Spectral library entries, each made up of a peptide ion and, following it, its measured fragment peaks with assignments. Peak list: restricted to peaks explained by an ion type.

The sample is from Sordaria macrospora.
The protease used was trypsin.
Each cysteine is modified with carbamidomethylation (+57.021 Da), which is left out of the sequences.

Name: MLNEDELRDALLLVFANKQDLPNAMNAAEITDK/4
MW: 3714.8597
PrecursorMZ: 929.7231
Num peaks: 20
283.139 145 PNA internal
363.186 196 y3
476.273 126 y4
605.310 101 y5
676.350 230 y6
747.390 169 y7
861.430 452 y8
992.472 312 y9
1063.507 136 y10
1177.565 191 y11
1187.537 387 b10
1257.571 120 y12-NH3
1274.605 999 y12
1300.618 665 b11
1413.693 557 b12
1526.795 109 b13
1625.857 119 b14
2190.055 132 y20
2197.114 90 b19-NH3
2442.274 335 b21
Certainty: high, 99%